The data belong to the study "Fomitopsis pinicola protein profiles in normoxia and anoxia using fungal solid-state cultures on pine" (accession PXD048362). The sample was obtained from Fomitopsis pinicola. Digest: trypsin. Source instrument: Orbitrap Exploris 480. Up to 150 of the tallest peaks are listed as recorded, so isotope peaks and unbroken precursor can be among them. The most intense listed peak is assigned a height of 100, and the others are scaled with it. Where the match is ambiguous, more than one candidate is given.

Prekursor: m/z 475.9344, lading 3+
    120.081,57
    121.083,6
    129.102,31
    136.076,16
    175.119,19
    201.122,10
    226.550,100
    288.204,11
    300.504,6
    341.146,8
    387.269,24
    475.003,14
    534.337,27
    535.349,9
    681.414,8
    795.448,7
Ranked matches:
#1 IKYPENFFVLR, probability 99%
Mods: none
Precursor error: -0.2 ppm
Share of listed intensity explained: 52%
Backbone bonds with an ion: 6 of 10
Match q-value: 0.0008
Annotation:
- 175.119: y1 +R
- 288.204: y2 +L
- 387.269: y3 +V
- 534.337: y4 +F
- 681.414: y5 +F
- 795.448: y6 +N
- 341.146: internal PEN
- 120.081: imm. F
- 136.076: imm. Y
- 121.083: imm. F isotope